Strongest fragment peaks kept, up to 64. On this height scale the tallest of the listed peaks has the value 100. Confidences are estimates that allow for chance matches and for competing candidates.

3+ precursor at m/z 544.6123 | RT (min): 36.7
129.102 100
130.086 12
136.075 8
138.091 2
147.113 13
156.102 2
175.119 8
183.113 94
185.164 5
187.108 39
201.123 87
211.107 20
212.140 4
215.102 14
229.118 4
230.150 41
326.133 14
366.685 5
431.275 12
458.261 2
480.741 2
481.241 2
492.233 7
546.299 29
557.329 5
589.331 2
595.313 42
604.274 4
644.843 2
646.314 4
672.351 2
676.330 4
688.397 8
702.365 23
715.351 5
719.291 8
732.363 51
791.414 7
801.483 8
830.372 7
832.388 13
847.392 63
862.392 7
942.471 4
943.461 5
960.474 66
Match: EVDVTKLDGEDRQK
Confidence in the match: confident
Runners-up: nothing close
Formula: C67H114N20O27
Monoisotopic mass: 1630.8162 Da
Precursor error: -0.7 ppm
Observed mass: 1630.815 Da
Residues the ladder does not order: E1-V2, T5-K6, G9-E10
Matched peaks: 129.102 [y1-H2O], 130.086 [y1-NH3], 138.091 [y2++], 147.113 [y1], 187.108 [int(VD-CO)], 201.123 [a2], 211.107 [b2-H2O], 212.140 [int(TK-H2O)], 215.102 [int(VD)], 229.118 [b2], 230.150 [int(TK)], 326.133 [b3-H2O], 366.685 [y6++], 431.275 [y3], 458.261 [int(TKLD)], 480.741 [y8++], 481.241 [y8++ isotope], 546.299 [y4], 595.313 [y10++], 644.843 [y11++], 672.351 [b6], 702.365 [y12++], 732.363 [y6], 830.372 [y7-NH3], 847.392 [y7], 942.471 [y8-H2O], 960.474 [y8]

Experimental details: Origin (species): Arabidopsis thaliana. Sample details: strain: Col-0; material: roots; treatment: naphthyl acetic acid; dose: 5 µM; time: 3 days after treatment (17 days growth); medium: 0.3x Murashige and Skoog, 1% sucrose, liquid; extract: anti-GFP co-immunoprecipitation of crosslinked microsomes. Digestion was done with trypsin. Acquired on Q Exactive.